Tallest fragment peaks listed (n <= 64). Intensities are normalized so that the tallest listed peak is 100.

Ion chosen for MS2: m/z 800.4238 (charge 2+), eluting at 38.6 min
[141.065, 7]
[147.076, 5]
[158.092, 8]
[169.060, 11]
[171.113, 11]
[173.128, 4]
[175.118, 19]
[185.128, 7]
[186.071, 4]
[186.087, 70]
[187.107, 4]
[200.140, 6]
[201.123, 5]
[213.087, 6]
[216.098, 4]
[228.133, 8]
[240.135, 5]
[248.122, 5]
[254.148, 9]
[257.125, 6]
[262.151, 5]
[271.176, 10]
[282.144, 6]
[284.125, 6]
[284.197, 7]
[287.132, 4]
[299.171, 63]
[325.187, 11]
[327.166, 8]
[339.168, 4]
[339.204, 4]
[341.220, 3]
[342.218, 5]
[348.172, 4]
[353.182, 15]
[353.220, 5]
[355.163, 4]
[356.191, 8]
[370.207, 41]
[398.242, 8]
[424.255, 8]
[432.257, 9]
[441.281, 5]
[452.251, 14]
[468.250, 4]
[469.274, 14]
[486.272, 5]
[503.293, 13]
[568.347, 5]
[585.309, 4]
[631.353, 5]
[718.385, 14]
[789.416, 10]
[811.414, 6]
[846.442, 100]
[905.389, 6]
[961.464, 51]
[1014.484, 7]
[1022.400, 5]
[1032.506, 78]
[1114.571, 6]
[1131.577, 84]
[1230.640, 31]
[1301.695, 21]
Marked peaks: y1 +R = 175.118, y2 +S = 262.151, y4 +GL = 432.257, y5 +A = 503.293, y6 +Q = 631.353, y7 +S = 718.385, y8 +A = 789.416, y9 +G = 846.442, y10 +D = 961.464, y11 +A = 1032.506, y12 +V = 1131.577, y13 +V = 1230.640, y14 +A = 1301.695, b2 +AN = 186.087, b3 +I = 299.171, b4 +A = 370.207, b5 +V = 469.274, b6 +V = 568.347, y5-NH3 = 486.272, y11-H2O = 1014.484, b2-NH3 = 169.060, b3-NH3 = 282.144, b4-NH3 = 353.182, b5-NH3 = 452.251, a2 = 158.092, a3 = 271.176, a5 = 441.281, int. AV = 171.113, int. LS-CO = 173.128, int. IA = 185.128, int. NI-CO = 200.140, int. LS = 201.123, int. SQ = 216.098, int. NI = 228.133, int. QAG = 257.125, int. IAV = 284.197, int. AVVA = 341.220, int. NIAV = 398.242
Ranking:
#1 ANIAVVADGASQAGLSR, 99%
Formula: C66H114N22O24; Theoretical neutral mass: 1598.8376 Da; Precursor error: -2.9 ppm; Bond coverage: 14 of 16; From protein: Cytochrome b-c1 complex subunit 2, mitochondrial (MMYC01_202011, A0A175WDA3); Protein's organism: Madurella mycetomatis

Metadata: Sample from Madurella mycetomatis. Experimental condition: strain: MM55; material: mycelia; treatment: iron limitation; time: 7 days; medium: iron-deplete yeast nitrogen base with glucose and glutamine, pH 6.5; extract: SDS lysate, FASP tryptic digest. Digestion enzyme: trypsin. Fragmentation was carried out by HCD, with Q Exactive as the instrument.